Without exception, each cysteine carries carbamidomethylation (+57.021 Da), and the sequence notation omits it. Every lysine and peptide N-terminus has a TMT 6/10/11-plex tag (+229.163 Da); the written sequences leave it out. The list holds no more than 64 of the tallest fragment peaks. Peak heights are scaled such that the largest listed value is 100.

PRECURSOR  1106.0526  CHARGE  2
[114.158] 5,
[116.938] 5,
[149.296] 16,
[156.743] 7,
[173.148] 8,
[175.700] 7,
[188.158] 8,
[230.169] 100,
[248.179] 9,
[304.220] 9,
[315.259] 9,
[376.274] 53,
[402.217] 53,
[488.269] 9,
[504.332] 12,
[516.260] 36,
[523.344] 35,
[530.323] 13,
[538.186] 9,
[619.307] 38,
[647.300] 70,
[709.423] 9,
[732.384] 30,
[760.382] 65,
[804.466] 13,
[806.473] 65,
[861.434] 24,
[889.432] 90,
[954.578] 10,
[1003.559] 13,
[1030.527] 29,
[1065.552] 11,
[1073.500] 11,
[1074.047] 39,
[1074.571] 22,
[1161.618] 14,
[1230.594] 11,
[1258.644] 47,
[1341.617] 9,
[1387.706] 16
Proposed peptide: GDNMLEPSANM(+15.99)PWFK, 0.98
Mods: oxidation on M11 | Monoisotopic mass: 2210.0906 Da | Cleavages seen: 10 of 14 | Measured neutral mass: 2210.091 Da | Termini: one end was not made by the enzyme
Peak assignments:
[114.158] 5 (n/a),
[116.938] 5 (n/a),
[149.296] 16 (n/a),
[156.743] 7 (n/a),
[173.148] 8 (n/a),
[175.700] 7 (n/a),
[188.158] 8 (n/a),
[230.169] 100 (cleaved tag),
[248.179] 9 (n/a),
[304.220] 9 (n/a),
[315.259] 9 (n/a),
[376.274] 53 (y1),
[402.217] 53 (b2),
[488.269] 9 (a3),
[504.332] 12 (n/a),
[516.260] 36 (b3),
[523.344] 35 (y2),
[530.323] 13 (n/a),
[538.186] 9 (n/a),
[619.307] 38 (a4),
[647.300] 70 (b4),
[709.423] 9 (y3),
[732.384] 30 (a5),
[760.382] 65 (b5),
[804.466] 13 (n/a),
[806.473] 65 (y4),
[861.434] 24 (a6),
[889.432] 90 (b6),
[954.578] 10 (n/a),
[1003.559] 13 (y6-CH4SO),
[1030.527] 29 (n/a),
[1065.552] 11 (n/a),
[1073.500] 11 (b8),
[1074.047] 39 (precursor-CH4SO++),
[1074.571] 22 (n/a),
[1161.618] 14 (y8-CH4SO),
[1230.594] 11 (n/a),
[1258.644] 47 (n/a),
[1341.617] 9 (b11-CH4SO),
[1387.706] 16 (n/a)

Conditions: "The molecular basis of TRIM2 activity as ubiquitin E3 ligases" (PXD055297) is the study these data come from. Species in the dataset: Homo sapiens and Mus musculus. Experimental condition: method: TMT isobaric labelling, high pH reversed-phase fractionation, nanoLC-MS/MS DDA; fraction: fraction 3. Digestion was done with trypsin. Fragmentation mode: HCD.